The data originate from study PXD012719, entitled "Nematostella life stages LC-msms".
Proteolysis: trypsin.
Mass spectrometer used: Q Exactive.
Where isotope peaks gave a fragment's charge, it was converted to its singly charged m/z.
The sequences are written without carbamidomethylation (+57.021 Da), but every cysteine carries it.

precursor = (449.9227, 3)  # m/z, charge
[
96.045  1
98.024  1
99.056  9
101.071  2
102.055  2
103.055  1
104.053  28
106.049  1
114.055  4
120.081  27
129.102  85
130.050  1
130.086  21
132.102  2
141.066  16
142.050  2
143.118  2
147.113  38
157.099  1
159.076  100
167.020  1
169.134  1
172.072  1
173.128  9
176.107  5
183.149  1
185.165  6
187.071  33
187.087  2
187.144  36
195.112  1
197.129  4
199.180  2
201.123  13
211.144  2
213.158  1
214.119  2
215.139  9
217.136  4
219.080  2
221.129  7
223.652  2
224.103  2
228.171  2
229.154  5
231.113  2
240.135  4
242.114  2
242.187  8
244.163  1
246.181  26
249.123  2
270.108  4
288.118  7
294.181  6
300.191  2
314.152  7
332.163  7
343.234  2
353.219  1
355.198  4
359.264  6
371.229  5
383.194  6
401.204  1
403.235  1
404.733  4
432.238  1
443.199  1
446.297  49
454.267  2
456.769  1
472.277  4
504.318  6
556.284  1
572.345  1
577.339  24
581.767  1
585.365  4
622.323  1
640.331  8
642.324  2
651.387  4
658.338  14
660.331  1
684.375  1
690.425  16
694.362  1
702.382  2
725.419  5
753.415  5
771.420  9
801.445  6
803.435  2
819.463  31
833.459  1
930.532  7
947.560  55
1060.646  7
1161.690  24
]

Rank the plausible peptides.
- DATLKELMSLVK | very strong

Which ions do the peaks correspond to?
imm. E (102.055), imm. M (104.053), y1-H2O (129.102), y1-NH3 (130.086), y1 (147.113), a2 (159.076), int(SL-CO) (173.128), int(LV-CO) (185.165), b2 (187.071), int(SL) (201.123), int(LV) (213.158), y4-NH3²⁺ (215.139), int(MS) (219.080), y4²⁺ (223.652), y2-H2O (228.171), y2-NH3 (229.154), int(LK) (242.187), y2 (246.181), b3-H2O (270.108), b3 (288.118), int(SLV) (300.191), int(LMS-H2O) (314.152), int(LMS) (332.163), int(TLK) (343.234), int(LKE-H2O) (353.219), y3 (359.264), int(LKE) (371.229), b4-H2O (383.194), b4 (401.204), y4 (446.297), int(TLKE) (472.277), y10-H2O²⁺ (572.345), y5 (577.339), b6-H2O (640.331), b6 (658.338), y6 (690.425), b7-H2O (753.415), b7 (771.420), y7-H2O (801.445), y7 (819.463), y8-NH3 (930.532), y8 (947.560), y9 (1060.646), y10 (1161.690)

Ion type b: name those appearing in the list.
b2, b3, b4, b6 and b7.